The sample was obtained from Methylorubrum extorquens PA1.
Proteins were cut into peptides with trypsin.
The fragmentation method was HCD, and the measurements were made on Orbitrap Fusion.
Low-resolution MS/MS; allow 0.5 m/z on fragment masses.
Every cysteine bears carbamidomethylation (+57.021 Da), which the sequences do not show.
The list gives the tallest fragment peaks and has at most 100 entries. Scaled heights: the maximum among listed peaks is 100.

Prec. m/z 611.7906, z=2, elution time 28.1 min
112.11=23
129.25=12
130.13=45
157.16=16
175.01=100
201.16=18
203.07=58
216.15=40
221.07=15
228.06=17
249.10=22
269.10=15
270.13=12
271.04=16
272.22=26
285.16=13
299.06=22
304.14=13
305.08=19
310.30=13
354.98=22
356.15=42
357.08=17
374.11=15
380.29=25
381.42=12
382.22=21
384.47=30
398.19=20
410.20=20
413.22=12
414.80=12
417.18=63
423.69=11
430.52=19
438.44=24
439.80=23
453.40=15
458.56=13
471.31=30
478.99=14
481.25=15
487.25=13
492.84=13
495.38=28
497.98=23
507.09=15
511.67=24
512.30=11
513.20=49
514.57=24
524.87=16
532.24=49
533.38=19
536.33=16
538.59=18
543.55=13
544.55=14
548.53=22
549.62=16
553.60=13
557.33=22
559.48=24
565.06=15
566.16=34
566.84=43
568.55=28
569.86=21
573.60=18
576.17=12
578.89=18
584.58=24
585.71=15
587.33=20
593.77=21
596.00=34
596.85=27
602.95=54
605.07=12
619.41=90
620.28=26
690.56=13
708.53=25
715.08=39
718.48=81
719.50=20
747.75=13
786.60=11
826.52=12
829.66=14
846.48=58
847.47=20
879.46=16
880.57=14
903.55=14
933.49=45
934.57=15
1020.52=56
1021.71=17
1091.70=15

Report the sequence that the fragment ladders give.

A neutral mass of 1221.567 Da follows from the precursor at m/z 611.7906 with charge 2+.

From the C-terminus, the y series, with water plus one proton (19.018) as its origin:
y2 304.14: +285.12 = a gap that fits E + R, or V + W (order open)
y3 417.18: +113.04 = L/I
y4 532.24: +115.06 = D
y5 619.41: +87.17 = S
y6 718.48: +99.07 = V
y7 846.48: +128.00 = K/Q
y8 933.49: +87.01 = S
y9 1020.52: +87.03 = S
y10 1091.70: +71.18 = A
Intact peptide (MH+) less the final y ion: 130.87 = M

These singly charged ions give only part of the sequence: MASS(K/Q)VSDL<gap 285.12>. L stands for leucine or isoleucine, which have the same mass.

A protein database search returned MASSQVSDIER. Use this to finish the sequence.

- ER: calculated 285.144, observed 285.12
Its calculated mass is 1221.566 Da, and the precursor gives 1221.567.

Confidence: high, 99%
Matched peaks: 157.16 -> y1-H2O | 175.01 -> a2 or y1 | 203.07 -> b2 | 272.22 -> b3-H2O | 304.14 -> y2 | 310.30 -> y5++ | 417.18 -> y3 | 423.69 -> y7++ | 487.25 -> b5-H2O | 532.24 -> y4 | 533.38 -> y4 isotope | 602.95 -> parent-H2O++ | 619.41 -> y5 | 620.28 -> y5 isotope | 718.48 -> y6 | 719.50 -> y6 isotope | 846.48 -> y7 | 847.47 -> y7 isotope | 933.49 -> y8 | 934.57 -> y8 isotope | 1020.52 -> y9 | 1021.71 -> y9 isotope | 1091.70 -> y10